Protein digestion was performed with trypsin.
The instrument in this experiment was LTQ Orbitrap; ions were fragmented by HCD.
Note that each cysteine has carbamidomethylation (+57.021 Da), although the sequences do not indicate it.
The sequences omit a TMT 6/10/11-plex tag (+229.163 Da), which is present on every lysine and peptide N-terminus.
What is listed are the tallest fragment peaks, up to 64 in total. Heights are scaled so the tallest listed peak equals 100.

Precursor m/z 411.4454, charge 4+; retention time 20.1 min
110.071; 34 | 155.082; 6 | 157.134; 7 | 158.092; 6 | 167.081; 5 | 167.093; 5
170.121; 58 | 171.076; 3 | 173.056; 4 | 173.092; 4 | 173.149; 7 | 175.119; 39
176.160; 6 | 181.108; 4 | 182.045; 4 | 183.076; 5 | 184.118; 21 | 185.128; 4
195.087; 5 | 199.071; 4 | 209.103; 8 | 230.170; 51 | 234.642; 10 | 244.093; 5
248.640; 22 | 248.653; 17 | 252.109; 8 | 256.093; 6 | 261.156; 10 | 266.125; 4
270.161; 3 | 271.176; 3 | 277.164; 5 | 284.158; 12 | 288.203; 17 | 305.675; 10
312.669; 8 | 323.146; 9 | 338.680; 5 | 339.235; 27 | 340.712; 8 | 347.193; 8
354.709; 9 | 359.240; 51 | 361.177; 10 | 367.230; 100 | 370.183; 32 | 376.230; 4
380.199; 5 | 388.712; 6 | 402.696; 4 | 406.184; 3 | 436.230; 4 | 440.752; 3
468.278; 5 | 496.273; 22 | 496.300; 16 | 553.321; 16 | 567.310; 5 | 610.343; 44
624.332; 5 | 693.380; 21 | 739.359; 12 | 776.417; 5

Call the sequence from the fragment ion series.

A precursor at m/z 411.4454 with charge 4+ means a neutral mass of 1641.752 Da.

Stepping through the y ions from the C-terminus, beginning from water plus a proton (19.018):
y1 175.119: +156.101 = R
y2 288.203: +113.084 = L/I
y3 359.240: +71.037 = A
y4 496.300: +137.060 = H
y5 553.321: +57.021 = G
y6 610.343: +57.022 = G
How far from the last y ion to MH+? 1032.42 = an unread stretch

From the N-terminus, the b series, with one proton (1.007) as its origin:
b1 367.230: +366.223 = H with the terminal +229.16
b2 496.273: +129.043 = E
b3 567.310: +71.037 = A
b4 624.332: +57.022 = G
b5 739.359: +115.027 = D

The complement of y 610.343 lies 294.07 from b 739.359: a mass that would fit M(+15.99) + M(+15.99)

Partial sequence: HEAGD[294.07]GGHALR. Read L as L or I.

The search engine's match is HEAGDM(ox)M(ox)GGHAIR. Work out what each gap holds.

M(ox)M(ox) accounts for the 294.07 gap (calc. 294.071).
Calculated mass 1641.755 Da; observed 1641.752 Da.

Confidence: 0.99
Peak annotations: 175.119 [y1], 288.203 [y2], 359.240 [y3], 496.300 [y4], 248.653 [y4^2], 553.321 [y5], 277.164 [y5^2], 610.343 [y6], 305.675 [y6^2], 367.230 [b1], 184.118 [b1^2], 496.273 [b2], 248.640 [b2^2], 567.310 [b3], 284.158 [b3^2], 624.332 [b4], 312.669 [b4^2], 739.359 [b5], 370.183 [b5^2], 158.092 [y1-NH3], 271.176 [y2-NH3], 693.380 [y7-CH4SO], 361.177 [b5-H2O^2], 339.235 [a1], 468.278 [a2], 157.134 [int AI-CO], 167.093 [int GH-CO], 173.056 [int GD], 181.108 [int HA-CO], 185.128 [int AI], 195.087 [int GH], 209.103 [int HA], 244.093 [int AGD], 252.109 [int GGH], 266.125 [int GHA], 323.146 [int GGHA], 110.071 [imm(H)], 230.170 [cleaved tag]